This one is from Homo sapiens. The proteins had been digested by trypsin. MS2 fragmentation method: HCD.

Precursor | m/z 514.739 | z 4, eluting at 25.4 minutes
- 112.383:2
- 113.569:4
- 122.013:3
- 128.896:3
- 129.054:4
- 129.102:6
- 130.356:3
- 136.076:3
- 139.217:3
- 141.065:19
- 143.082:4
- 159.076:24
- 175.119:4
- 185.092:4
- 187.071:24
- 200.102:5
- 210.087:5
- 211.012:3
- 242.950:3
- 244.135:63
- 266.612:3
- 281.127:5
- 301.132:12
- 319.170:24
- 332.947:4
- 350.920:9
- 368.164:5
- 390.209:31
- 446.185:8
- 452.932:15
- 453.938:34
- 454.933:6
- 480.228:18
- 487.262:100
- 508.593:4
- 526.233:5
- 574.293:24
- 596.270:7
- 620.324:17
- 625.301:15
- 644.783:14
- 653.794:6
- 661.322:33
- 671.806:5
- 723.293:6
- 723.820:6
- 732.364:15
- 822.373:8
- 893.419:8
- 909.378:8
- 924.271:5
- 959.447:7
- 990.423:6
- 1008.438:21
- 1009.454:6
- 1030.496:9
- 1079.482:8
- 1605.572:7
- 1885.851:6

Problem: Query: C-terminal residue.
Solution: Arginine (R)

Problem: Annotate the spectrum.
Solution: 175.119 [y1], 319.170 [y3], 390.209 [y4], 487.262 [y5], 244.135 [y5^2], 574.293 [y6], 661.322 [y7], 732.364 [y8], 187.071 [b2], 909.378 [b10], 1008.438 [b11], 1079.482 [b12], 959.447 [y11-H2O], 480.228 [y11-H2O^2], 1030.496 [y12-H2O], 446.185 [b10-H2O^2], 990.423 [b11-H2O], 653.794 [b15-H2O^2], 159.076 [a2], 185.092 [SP internal]

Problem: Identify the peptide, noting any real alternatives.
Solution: ADGGGHSPTEVAGTSASSPAGSR
Estimated confidence: very strong, 99%

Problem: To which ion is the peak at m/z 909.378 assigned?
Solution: m/z 909.378: b10, the first 10 residues (ADGGGHSPTE), charge 1+.

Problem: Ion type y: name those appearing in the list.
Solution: y1, y3, y4, y5, y6, y7 and y8.

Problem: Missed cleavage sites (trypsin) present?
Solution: None.